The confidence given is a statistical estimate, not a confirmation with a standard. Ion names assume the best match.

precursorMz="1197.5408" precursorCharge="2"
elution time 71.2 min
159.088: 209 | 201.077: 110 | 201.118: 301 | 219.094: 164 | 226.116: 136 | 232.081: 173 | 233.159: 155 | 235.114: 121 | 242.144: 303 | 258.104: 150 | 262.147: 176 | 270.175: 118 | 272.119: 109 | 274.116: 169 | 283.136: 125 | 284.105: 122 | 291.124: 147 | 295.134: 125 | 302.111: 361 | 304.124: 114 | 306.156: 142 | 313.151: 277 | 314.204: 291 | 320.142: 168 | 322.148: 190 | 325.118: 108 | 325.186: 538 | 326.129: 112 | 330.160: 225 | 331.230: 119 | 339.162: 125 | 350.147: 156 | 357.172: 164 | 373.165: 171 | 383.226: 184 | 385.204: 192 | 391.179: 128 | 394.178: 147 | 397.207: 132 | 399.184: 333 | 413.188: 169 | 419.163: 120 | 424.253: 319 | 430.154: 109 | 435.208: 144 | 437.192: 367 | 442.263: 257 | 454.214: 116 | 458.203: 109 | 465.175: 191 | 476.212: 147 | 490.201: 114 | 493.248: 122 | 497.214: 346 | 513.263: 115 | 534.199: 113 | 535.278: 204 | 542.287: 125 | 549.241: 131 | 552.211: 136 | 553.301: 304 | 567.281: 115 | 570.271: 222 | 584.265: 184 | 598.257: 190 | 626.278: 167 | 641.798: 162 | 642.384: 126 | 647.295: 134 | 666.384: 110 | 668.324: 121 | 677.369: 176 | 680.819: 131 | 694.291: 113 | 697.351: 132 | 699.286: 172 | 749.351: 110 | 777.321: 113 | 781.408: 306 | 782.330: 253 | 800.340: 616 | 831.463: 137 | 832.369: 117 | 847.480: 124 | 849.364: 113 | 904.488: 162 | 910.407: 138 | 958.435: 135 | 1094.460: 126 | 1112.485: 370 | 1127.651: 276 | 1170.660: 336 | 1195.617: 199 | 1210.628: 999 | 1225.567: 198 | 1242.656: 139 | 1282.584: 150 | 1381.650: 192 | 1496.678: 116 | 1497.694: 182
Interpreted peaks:
y2	219.094
y3	320.142
y4	391.179
y6	549.241
y14	1497.694
b4	437.192
b5	584.265
b6	699.286
b7	800.340
b10	1112.485
b11	1225.567
b12	1282.584
b12(2+)	641.798
b13	1381.650
b14	1496.678
y4-H2O	373.165
y7-H2O	694.291
b7-H2O	782.330
b10-H2O	1094.460
b17-NH3(2+)	958.435
internal APH	306.156
internal PSQ	313.151
internal IGVD	385.204
internal GVDW	458.203
internal DWY	465.175
internal PHFD	497.214
internal PHFDT	598.257
Matches: {"MAPHFDTPSQIGVDWYSAATAE": "almost certain, 99%"}
Modifications: none | Chemical formula: C107H152N26O35S | Theoretical neutral mass: 2393.0634 Da | Mass error: +1.5 ppm | Matched intensity: 29% | Cleavages seen: 14 of 21 | Species: Pseudomonas phage | Measured neutral mass: 2393.067 Da

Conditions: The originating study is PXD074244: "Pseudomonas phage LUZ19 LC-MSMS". Source species: Pseudomonas phage LUZ19. Digestion of the proteins employed trypsin. Which instrument? impact II.